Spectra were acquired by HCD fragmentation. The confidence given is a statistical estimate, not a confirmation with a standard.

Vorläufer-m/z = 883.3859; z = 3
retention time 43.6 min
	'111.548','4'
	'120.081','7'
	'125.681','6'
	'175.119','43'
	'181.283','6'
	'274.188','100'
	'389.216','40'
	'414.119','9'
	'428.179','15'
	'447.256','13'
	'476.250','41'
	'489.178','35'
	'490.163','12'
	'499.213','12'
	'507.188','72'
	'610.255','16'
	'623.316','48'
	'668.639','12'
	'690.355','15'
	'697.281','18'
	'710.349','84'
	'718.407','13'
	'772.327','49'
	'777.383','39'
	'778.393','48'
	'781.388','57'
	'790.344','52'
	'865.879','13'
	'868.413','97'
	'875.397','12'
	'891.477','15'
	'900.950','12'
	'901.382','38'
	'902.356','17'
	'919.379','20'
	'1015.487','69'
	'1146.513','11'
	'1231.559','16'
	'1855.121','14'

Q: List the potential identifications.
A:
* SGM(ox)NTPSVEPSDQASEFSASFSDVR, almost certain, 99%

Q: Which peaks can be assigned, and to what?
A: 120.081 F immonium, 175.119 y1, 274.188 y2, 389.216 y3, 428.179 int. PSDQ, 476.250 y4, 489.178 b5-H2O, 490.163 b5-NH3, 499.213 int. PSDQA, 507.188 b5, 623.316 y5, 710.349 y6, 772.327 b8-H2O, 781.388 y7, 790.344 b8, 868.413 y8, 901.382 b9-H2O, 902.356 b9-NH3, 919.379 b9, 1015.487 y9, 1231.559 y11